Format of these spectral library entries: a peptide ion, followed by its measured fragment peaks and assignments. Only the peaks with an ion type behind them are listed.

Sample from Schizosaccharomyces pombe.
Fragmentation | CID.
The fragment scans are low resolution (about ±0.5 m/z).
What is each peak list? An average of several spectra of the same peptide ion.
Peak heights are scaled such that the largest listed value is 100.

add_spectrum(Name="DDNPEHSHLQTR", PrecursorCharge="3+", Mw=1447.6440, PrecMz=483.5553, masses=np.array([231.0,327.1,345.1,369.0,371.2,401.3,404.3,407.0,439.7,445.4,517.3,518.3,543.7,552.9,610.0]), heights=np.array([4,2,3,20,5,14,6,42,19,21,8,2,9,100,29]), ion=["b2","b3-H2O","b3","y9(3+)","y6(2+)","y10-H2O(3+) or y10-NH3(3+)","y3","y10(3+)","y7(2+)","y11(3+)","y4","y4+i","y9-H2O(2+)","y9(2+)","y10(2+)"])
Confidence: firm, 99%

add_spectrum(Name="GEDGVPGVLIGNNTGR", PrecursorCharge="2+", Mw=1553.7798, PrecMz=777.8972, masses=np.array([302.2,440.2,447.4,458.3,549.4,618.4,693.4,711.4,731.4,732.4,769.0,824.3,844.5,845.6,919.5,937.4,938.4,943.5,994.5,1000.7,1097.6,1098.6,1108.5]), heights=np.array([3,5,2,13,23,18,2,8,10,4,12,5,16,4,2,7,3,3,2,3,100,37,2]), ion=["b3","b5-H2O","y4","b5","y11(2+)","y6","b8-H2O","b8","y7","y7+i","parent-H2O(2+)","b9","y8","y8+i","b10-H2O","b10","b10+i","y9","b11","y10","y11","y11+i","b12"])
Confidence: firm, 99%

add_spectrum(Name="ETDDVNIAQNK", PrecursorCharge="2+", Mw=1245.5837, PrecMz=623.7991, masses=np.array([261.2,371.3,389.3,443.2,460.2,542.2,543.1,560.2,573.3,656.2,670.4,687.3,688.4,769.3,786.6,787.4,788.3,840.3,841.2,858.3,901.5,968.4,969.6,1016.5,1082.5]), heights=np.array([11,5,15,28,100,42,2,12,22,10,9,80,11,97,10,17,3,17,6,5,4,3,2,9,3]), ion=["y2","y3-H2O","y3","b4-H2O or y4-NH3","y4","b5-H2O","b5-H2O+i","b5","y5","b6-H2O","y6-NH3","y6","y6+i","b7-H2O","y7","b7","b7+i","b8-H2O","b8-H2O+i","b8","y8","b9-H2O","b9-H2O+i","y9","b10-H2O"])
Confidence: firm, 99%

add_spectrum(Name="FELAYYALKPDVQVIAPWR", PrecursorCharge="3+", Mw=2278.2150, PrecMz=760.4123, masses=np.array([277.0,440.2,458.3,459.2,529.3,530.4,591.0,624.2,642.4,643.4,655.1,724.3,787.2,819.7,828.7,858.3,859.3,869.5,870.6,876.3,910.3,945.8,953.5,971.3,972.4,1002.3,1099.4,1100.4,1180.6,1181.6]), heights=np.array([6,7,36,9,59,11,54,12,100,24,81,9,13,35,65,13,7,12,7,19,47,32,6,42,22,43,30,15,20,11]), ion=["b2","y3-H2O","y3","y3+i","y4","y4+i","y10(2+)","b5","y5","y5+i","y11(2+)","y6-NH3","b6","b14(2+)","y14(2+)","b7","b7+i","y7","y7+i","b15(2+)","y15(2+)","y16(2+)","b8-H2O","b8","b8+i","y17(2+)","b9","b9+i","y10","y10+i"])
Confidence: firm, 99%

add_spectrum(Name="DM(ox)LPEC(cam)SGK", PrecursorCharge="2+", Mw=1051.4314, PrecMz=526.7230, masses=np.array([263.1,291.1,358.2,376.2,517.5,580.2,677.3,678.3,790.3,791.4]), heights=np.array([28,3,3,28,30,3,100,17,29,8]), ion=["b2","y3","b3-H2O","b3","parent-H2O(2+)","y5","y6","y6+i","y7","y7+i"])
Confidence: firm, 99%

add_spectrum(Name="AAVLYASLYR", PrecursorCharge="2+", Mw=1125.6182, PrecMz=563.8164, masses=np.array([242.2,327.3,338.2,355.3,451.3,518.3,519.3,528.3,538.4,555.0,589.3,609.3,676.3,772.4,773.4,885.5]), heights=np.array([15,11,56,17,25,40,16,56,53,81,33,57,17,100,13,43]), ion=["b3","a4","y2","b4","y3","b5","b5+i","y9(2+)","y4","parent-H2O(2+)","b6","y5","b7","y6","y6+i","y7"])
Confidence: firm, 99%